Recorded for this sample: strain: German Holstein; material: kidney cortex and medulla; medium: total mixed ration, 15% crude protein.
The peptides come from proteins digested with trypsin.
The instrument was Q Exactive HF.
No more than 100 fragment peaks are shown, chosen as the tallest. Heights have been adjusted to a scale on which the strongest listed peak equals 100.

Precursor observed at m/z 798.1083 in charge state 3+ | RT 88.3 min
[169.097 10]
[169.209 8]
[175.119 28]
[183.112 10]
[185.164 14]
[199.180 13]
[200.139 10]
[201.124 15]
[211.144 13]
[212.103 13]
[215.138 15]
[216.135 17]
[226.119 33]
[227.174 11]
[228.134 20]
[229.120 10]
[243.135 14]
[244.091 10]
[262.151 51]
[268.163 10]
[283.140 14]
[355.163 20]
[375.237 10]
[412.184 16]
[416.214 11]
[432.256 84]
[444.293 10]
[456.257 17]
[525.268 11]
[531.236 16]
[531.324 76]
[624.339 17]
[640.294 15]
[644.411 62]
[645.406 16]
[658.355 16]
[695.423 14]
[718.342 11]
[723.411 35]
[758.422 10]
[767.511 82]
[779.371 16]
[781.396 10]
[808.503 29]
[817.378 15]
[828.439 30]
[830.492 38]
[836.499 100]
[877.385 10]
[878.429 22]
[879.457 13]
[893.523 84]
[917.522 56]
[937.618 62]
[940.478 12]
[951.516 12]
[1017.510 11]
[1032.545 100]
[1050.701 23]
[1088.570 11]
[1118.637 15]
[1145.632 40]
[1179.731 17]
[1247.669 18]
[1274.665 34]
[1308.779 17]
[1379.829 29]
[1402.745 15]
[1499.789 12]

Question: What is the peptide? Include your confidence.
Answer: GRLEGPLLGPQELDSWLVGTVR (confidence 0.90)

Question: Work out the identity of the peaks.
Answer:
175.119 y1
183.112 int. TV-18
199.180 int. LL-28
201.124 int. TV
211.144 int. PL
215.138 int. LE-28
226.119 int. PQ
227.174 int. LL
229.120 int. LD
243.135 int. LE
283.140 int. GPQ
355.163 int. PQE
375.237 y3
412.184 int. GPQE
432.256 y4
456.257 b4
531.324 y5
624.339 b12^2
644.411 y6
695.423 a7
723.411 b7
808.503 a8
830.492 y7
836.499 b8
893.523 b9
917.522 y8
1032.545 y9
1118.637 b11
1145.632 y10
1247.669 b12
1274.665 y11
1402.745 y12
1499.789 y13

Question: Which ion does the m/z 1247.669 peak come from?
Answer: m/z 1247.669 is assigned as b12, that is, the first 12 residues (GRLEGPLLGPQE), charge 1+.

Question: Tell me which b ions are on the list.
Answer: b4, b7, b8, b9, b11 and b12.

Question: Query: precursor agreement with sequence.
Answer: Theory gives m/z 798.1043; the error is then +5.0 ppm.

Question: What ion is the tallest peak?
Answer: That peak, m/z 1032.545, is y9: the last 9 residues (DSWLVGTVR), charge 1+.